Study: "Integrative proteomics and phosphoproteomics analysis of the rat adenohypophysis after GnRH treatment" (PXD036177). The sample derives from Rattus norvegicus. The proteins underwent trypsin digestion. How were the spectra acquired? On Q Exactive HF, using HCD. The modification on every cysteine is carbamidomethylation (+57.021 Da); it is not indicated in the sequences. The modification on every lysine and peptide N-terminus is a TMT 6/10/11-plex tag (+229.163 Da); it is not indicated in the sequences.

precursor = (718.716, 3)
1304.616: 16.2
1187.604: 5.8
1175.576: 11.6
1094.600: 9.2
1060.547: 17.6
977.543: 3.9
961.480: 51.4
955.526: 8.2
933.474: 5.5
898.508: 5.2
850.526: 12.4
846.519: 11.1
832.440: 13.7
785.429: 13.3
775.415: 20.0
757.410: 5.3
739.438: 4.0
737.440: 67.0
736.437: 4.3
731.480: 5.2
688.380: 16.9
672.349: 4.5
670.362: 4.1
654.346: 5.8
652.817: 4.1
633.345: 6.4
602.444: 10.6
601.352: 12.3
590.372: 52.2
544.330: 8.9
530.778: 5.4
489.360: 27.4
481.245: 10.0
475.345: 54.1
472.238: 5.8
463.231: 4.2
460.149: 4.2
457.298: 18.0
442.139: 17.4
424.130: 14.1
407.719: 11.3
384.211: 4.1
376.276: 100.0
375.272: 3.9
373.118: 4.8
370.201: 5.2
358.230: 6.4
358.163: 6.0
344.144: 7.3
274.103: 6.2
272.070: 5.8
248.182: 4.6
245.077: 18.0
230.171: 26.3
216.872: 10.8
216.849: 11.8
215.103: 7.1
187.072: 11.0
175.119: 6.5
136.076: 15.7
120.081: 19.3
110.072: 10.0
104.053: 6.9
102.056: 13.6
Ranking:
- GAVSGSSGEVDELFDVK (0.99)
PTMs: only the fixed ones
Calculated mass: 2153.1258 Da
Matched intensity: 68%
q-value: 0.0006
Precursor neutral mass: 2153.126 Da
Termini: one end was not made by the enzyme
Order not shown by the fragments: G1-A2
Fragment matches:
| m/z | ion |
|---|---|
| 376.28 | y1 |
| 475.35 | y2 |
| 590.37 | y3 |
| 737.44 | y4 |
| 850.53 | y5 |
| 1094.60 | y7 |
| 358.23 | b2 |
| 457.30 | b3 |
| 544.33 | b4 |
| 601.35 | b5 |
| 688.38 | b6 |
| 775.42 | b7 |
| 832.44 | b8 |
| 961.48 | b9 |
| 1060.55 | b10 |
| 1175.58 | b11 |
| 1304.62 | b12 |
| 757.41 | b7-H2O |
| 187.07 | internal-GE |
| 215.10 | internal-VD |
| 245.08 | internal-DE |
| 274.10 | internal-SGE |
| 344.14 | internal-EVD |
| 358.16 | internal-DEL |
| 102.06 | imm E |
| 120.08 | imm F |
| 230.17 | tag ion |